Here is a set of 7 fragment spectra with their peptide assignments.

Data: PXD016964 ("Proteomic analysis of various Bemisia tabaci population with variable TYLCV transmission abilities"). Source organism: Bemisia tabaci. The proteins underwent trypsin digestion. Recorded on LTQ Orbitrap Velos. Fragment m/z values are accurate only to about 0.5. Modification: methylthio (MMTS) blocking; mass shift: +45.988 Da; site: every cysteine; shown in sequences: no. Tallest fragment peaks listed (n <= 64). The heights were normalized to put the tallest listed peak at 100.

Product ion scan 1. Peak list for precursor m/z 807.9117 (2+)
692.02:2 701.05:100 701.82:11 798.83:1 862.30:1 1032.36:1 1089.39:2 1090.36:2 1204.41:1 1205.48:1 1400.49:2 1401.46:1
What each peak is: 701.05 [y_12^2], 1089.39 [y_9], 1090.36 [y_9+i]
Top hit: TIPVDGPYFSYTVR
Conf.: fairly high, 90%
Modifications: none

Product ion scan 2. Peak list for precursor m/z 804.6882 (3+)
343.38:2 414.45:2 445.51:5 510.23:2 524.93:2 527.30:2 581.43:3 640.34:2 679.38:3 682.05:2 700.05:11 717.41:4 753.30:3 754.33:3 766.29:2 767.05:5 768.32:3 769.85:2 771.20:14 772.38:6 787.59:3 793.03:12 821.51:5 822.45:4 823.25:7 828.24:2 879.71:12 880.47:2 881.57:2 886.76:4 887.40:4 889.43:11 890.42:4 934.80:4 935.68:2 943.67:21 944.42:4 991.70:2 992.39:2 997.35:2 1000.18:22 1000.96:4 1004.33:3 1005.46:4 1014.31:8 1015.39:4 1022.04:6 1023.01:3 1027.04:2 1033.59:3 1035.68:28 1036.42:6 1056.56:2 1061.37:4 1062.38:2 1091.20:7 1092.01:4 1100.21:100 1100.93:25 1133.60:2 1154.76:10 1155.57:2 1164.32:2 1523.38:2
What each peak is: 943.67 [y_17^2], 771.20 [b_6], 793.03 [y_14^2], 700.05 [y_13^2], 889.43 [y_8], 1014.31 [b_8], 772.38 [b_6+i], 821.51 [y_15^2], 1015.39 [b_8+i], 886.76 [y_16^2], 890.42 [y_8+i], 1061.37 [y_10], 679.38 [y_6], 1004.33 [y_9], 1033.59 [b_18^2], 1062.38 [y_10+i], 1133.60 [b_20^2], 640.34 [b_5], 828.24 [b_7], 1523.38 [b_13]
Top hit: WENPLMGWCSTGDPLSNMSLK
Conf.: high, 99%
Modifications: only the fixed ones

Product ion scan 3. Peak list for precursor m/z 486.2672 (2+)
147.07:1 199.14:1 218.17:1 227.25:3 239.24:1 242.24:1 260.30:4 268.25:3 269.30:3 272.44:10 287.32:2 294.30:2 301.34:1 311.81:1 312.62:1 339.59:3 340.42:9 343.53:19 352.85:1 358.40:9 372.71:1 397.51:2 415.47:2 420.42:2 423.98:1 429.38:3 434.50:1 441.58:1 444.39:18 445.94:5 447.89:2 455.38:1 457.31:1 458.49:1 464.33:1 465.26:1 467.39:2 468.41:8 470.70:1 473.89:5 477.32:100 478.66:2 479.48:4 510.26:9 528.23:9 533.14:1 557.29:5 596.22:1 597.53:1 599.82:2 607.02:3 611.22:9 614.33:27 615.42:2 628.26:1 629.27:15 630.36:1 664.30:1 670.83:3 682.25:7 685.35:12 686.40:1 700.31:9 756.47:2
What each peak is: 477.32 [precursor-18^2], 614.33 [y_6], 343.53 [y_7^2], 444.39 [y_4], 629.27 [b_8], 685.35 [y_7], 510.26 [b_7-18], 528.23 [b_7], 700.31 [b_9], 611.22 [b_8-18], 682.25 [b_9-18], 557.29 [y_5], 429.38 [y_9^2], 615.42 [y_6+i], 630.36 [b_8+i], 686.40 [y_7+i]
Top hit: GGTAAGLTAPR
Conf.: high, 99%
Modifications: none

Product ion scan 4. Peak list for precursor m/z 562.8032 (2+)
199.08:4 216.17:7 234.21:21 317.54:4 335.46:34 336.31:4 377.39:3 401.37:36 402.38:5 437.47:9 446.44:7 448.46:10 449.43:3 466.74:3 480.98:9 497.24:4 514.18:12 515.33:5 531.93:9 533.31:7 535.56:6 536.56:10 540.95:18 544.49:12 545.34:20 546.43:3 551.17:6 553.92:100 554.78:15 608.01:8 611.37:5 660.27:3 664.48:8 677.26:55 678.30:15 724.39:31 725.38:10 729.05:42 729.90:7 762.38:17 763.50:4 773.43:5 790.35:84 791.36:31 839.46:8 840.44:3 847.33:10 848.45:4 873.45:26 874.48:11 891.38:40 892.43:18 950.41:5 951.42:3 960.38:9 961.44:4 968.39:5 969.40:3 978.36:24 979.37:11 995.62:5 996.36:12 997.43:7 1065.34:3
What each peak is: 553.92 [precursor-18^2], 790.35 [b_6], 677.26 [b_5], 891.38 [b_7], 401.37 [b_3], 335.46 [y_3], 724.39 [y_6], 791.36 [b_6+i], 873.45 [b_7-18], 978.36 [b_8], 234.21 [y_2], 892.43 [b_7+i], 762.38 [a_6], 678.30 [b_5+i], 514.18 [b_4], 979.37 [b_8+i], 448.46 [y_4], 725.38 [y_6+i], 960.38 [b_8-18], 839.46 [y_7], 968.39 [y_8], 515.33 [b_4+i], 402.38 [b_3+i], 773.43 [b_6-17], 611.37 [y_5], 497.24 [b_4-17], 660.27 [b_5-17], 969.40 [y_8+i], 840.44 [y_7+i], 449.43 [y_4+i]
Top hit: REDLYITSK
Conf.: high, 99%
Modifications: none

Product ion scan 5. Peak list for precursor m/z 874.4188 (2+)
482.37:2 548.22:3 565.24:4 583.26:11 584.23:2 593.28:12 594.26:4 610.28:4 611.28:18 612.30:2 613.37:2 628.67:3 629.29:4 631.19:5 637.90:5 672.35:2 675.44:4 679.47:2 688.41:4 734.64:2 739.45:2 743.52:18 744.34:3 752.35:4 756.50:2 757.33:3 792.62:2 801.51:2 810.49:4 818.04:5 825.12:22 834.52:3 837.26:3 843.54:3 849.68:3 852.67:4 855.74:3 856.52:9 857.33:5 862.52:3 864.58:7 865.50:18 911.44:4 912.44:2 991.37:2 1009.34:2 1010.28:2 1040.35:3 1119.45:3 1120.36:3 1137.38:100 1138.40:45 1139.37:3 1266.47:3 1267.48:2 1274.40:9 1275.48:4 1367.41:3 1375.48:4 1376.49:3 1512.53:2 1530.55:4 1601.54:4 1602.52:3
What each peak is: 1137.38 [y_10], 611.28 [b_5], 743.52 [y_13-18^2], 865.50 [precursor-18^2], 593.28 [b_5-18 or y_5-17], 583.26 [a_5], 1274.40 [y_11], 911.44 [y_8], 752.35 [y_13^2], 610.28 [y_5], 1601.54 [b_14], 1530.55 [b_13], 810.49 [y_7], 688.41 [y_12^2], 1275.48 [y_11+i], 1375.48 [y_12], 837.26 [b_7], 1367.41 [b_12], 1602.52 [b_14+i], 1119.45 [y_10-18], 1266.47 [b_11], 1376.49 [y_12+i], 1040.35 [y_9], 612.30 [b_5+i], 991.37 [b_9-18], 1009.34 [b_9], 1512.53 [b_13-18], 1267.48 [b_11+i], 912.44 [y_8+i]
Top hit: LMQTHPETAEQTYAK
Conf.: high, 99%
Modifications: none

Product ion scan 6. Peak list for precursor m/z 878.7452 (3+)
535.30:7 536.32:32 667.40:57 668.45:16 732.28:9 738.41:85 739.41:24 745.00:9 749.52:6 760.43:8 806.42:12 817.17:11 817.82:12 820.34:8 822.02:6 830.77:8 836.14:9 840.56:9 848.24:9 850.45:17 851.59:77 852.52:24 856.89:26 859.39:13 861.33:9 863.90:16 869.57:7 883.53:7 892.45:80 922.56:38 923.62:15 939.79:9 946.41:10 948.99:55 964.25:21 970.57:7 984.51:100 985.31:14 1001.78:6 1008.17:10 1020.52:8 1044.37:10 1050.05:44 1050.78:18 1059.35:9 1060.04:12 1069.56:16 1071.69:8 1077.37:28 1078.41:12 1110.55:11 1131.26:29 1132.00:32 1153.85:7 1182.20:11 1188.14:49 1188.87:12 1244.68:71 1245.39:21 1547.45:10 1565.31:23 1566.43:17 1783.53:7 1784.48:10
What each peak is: 984.51 [b_18^2], 738.41 [y_6], 892.45 [b_16^2], 851.59 [y_7], 1244.68 [b_22^2], 667.40 [y_5], 948.99 [b_17^2], 1188.14 [b_21^2], 1050.05 [b_19^2], 922.56 [y_8], 536.32 [y_4], 1077.37 [b_10], 856.89 [b_15^2], 852.52 [y_7+i], 739.41 [y_6+i], 964.25 [b_9], 1069.56 [y_9], 668.45 [y_5+i], 923.62 [y_8+i], 1078.41 [b_10+i], 1110.55 [y_19^2], 817.17 [b_8], 946.41 [b_9-18], 836.14 [y_14^2], 939.79 [b_17-18^2], 732.28 [a_7], 1059.35 [b_10-18], 1783.53 [b_16], 535.30 [y_9^2], 883.53 [b_16-18^2]
Top hit: LSDVDDDGFLDEDEFALAMYLIK
Conf.: high, 99%
Modifications: none

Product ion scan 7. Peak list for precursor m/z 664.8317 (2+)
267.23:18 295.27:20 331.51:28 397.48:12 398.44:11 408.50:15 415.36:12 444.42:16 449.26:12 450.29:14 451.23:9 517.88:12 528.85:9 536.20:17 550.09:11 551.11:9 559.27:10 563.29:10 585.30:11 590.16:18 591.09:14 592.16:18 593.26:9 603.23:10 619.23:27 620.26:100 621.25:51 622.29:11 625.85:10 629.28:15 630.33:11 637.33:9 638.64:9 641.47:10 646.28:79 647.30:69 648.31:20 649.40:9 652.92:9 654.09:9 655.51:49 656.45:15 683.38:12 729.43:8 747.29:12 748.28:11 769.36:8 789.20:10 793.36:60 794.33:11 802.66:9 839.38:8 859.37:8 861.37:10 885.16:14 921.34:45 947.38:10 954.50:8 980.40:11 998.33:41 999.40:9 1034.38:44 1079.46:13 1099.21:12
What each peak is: 646.28 [y_6], 793.36 [y_7], 655.51 [precursor-18^2], 921.34 [y_8], 1034.38 [y_9], 998.33 [b_8], 536.20 [b_4], 444.42 [y_4], 629.28 [y_6-17], 885.16 [b_7], 517.88 [y_9^2], 683.38 [b_5], 980.40 [b_8-18], 794.33 [y_7+i], 559.27 [y_5], 999.40 [b_8+i]
Top hit: MYIQFSDLPSK
Conf.: high, 99%
Modifications: none